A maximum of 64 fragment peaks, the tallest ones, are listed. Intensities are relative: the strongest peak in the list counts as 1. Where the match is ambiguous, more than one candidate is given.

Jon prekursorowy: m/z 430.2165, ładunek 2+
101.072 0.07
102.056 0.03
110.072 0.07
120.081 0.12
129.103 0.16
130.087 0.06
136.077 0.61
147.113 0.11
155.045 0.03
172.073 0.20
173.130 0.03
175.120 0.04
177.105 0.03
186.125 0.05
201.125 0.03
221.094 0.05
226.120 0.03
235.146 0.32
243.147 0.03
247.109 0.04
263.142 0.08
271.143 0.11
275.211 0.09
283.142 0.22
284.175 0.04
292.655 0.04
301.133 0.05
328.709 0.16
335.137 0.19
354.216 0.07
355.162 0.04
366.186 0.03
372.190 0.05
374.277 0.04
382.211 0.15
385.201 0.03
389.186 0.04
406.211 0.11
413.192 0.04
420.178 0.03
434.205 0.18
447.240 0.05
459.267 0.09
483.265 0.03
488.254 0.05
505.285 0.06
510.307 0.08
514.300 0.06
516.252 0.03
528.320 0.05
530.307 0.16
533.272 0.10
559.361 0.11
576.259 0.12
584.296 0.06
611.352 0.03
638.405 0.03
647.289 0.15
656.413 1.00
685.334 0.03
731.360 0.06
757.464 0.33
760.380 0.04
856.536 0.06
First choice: GAFHYHK
Confidence: fair, 75%
Precursor neutral mass: 858.418 Da
What each peak is:
mz,ion
101.072,a2+
110.072,immonium H
120.081,immonium F
129.103,y1-H2O+
130.087,y1-NH3+
136.077,immonium Y
147.113,y1+
284.175,y2+
292.655,y4++
366.186,y5++
385.201,a4+
413.192,b4+
447.240,y3+
576.259,b5+
584.296,y4+
731.360,y5+

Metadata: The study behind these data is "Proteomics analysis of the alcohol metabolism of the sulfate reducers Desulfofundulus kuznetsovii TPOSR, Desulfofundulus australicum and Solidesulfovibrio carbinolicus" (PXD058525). Recorded for this sample: material: cells; genotype: wild type; treatment: electron donor: ethanol; dose: 20 mM; medium: sulfate basal medium with cobalt and vitamin B12; time: mid-exponential phase. Digestion protease: trypsin. Setup: Orbitrap Exploris 480, HCD.